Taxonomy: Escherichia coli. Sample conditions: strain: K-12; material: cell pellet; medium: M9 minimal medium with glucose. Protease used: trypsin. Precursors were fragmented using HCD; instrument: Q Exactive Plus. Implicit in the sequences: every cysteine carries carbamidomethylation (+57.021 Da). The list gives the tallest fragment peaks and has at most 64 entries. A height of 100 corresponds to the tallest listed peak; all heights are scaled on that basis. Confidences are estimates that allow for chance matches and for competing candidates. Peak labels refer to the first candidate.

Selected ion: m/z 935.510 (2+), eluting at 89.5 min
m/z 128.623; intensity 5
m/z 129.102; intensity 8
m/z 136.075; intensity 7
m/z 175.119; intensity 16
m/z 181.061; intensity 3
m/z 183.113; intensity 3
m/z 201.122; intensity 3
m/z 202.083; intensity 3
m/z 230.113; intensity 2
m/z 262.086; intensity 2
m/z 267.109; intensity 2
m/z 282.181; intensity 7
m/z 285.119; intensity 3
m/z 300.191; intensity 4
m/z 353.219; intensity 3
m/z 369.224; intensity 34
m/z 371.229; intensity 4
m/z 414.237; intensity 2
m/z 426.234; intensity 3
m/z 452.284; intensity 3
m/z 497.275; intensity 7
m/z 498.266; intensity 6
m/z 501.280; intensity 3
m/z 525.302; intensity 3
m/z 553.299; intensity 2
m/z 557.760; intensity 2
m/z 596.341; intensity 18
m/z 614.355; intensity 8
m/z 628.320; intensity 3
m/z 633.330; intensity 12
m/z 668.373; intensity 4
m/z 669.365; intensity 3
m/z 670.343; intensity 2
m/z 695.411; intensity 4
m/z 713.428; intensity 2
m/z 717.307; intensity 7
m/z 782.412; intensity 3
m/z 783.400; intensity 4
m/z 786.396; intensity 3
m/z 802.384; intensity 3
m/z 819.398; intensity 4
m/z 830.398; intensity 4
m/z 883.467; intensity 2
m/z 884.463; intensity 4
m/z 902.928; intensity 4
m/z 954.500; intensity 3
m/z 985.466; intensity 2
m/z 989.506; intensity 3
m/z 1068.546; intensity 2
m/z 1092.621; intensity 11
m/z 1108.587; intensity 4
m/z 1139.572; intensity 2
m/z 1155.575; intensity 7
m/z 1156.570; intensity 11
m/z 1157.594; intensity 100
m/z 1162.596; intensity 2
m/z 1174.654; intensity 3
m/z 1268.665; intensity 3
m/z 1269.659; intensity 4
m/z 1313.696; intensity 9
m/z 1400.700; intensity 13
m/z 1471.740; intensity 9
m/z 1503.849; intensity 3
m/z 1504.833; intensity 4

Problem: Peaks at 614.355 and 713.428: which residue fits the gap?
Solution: The interval measures 99.073 and matches valine (V), residue mass 99.068.

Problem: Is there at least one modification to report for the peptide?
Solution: Nope.

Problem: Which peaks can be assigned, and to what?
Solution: 175.119 y1; 633.330 y5; 819.398 y7; 989.506 y9; 1157.594 y11; 1313.696 y13; 1400.700 y14; 1471.740 y15; 201.122 b2; 300.191 b3; 614.355 b7; 713.428 b8; 802.384 y7-NH3; 1139.572 y11-H2O; 183.113 b2-H2O; 282.181 b3-H2O; 452.284 b5-H2O; 596.341 b7-H2O; 695.411 b8-H2O; 371.229 internal TVVA

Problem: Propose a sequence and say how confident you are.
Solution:
1. VTVVASGVPAGLGEPVFDR (confidence 99%)
Further peaks fit a co-eluting peptide: NSTLSALMPSETSSQISNATNGIEPPR (3+, m/z 934.79): 202.083 b2; 369.224 y3; 498.266 y4; 668.373 y6; 782.412 y7; 883.467 y8; 954.500 y9; 1068.546 y10; 1155.575 y11; 1268.665 y12